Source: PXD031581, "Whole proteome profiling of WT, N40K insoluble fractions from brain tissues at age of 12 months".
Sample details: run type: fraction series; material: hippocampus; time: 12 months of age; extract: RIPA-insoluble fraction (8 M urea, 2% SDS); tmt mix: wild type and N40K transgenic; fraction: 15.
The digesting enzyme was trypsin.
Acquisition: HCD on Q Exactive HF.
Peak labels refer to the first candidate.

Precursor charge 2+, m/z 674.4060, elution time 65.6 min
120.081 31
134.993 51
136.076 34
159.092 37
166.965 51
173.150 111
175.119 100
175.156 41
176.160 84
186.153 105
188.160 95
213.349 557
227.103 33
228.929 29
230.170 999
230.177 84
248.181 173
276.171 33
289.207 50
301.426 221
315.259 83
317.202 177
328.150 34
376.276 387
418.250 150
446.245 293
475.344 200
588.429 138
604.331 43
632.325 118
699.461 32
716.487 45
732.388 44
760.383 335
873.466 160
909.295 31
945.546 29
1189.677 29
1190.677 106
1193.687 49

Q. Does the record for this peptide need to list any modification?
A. The answer is yes: a TMT 6/10/11-plex tag on the N-terminus and a TMT 6/10/11-plex tag on K7.

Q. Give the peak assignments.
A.
mz,ion
376.28,y1
475.34,y2
588.43,y3
716.49,y4
317.20,b1
446.25,b2
632.33,b3
760.38,b4
873.47,b5
699.46,y4-NH3
289.21,a1
418.25,a2
604.33,a3
732.39,a4
159.09,immonium W
230.17,tag ion

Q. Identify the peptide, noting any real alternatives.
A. [TMT6plex]-SEWQLVK[TMT6plex]
Conf.: 0.99
Alternatives: nothing close

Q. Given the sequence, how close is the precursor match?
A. Using the theoretical m/z of 674.4055, one obtains an error of +0.8 ppm.

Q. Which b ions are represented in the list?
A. b1, b2, b3, b4 and b5.